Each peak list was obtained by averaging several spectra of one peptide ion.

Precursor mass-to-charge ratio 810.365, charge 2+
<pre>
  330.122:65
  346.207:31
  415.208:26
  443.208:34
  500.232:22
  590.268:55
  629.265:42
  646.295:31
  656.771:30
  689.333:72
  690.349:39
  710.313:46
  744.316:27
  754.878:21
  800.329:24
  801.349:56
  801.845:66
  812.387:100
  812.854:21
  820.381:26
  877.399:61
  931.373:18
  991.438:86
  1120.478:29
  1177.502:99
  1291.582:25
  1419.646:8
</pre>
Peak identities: [(346.21, "y3 +AQK"), (590.27, "y5 +DE"), (689.33, "y6 +V"), (820.38, "y7 +M"), (877.40, "y8 +G"), (991.44, "y9 +N"), (1120.48, "y10 +E"), (1177.50, "y11 +G"), (1419.65, "y13 +EL"), (710.31, "y13^2+"), (330.12, "b3 +AEE"), (443.21, "b4 +L"), (500.23, "b5 +G"), (629.27, "b6 +E"), (800.33, "b8 +NG"), (931.37, "b9 +M"), (415.21, "a4"), (801.35, "p-18^2+"), (801.85, "p-17^2+"), (690.35, "y6 isotope")]
Possible sequences:
- AEELGENGMVDEAQK: 0.99
Calculated mass: 1618.7145 Da; Explained intensity: 78%

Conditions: Species of origin: Zea mays. Which fragmentation method? CID.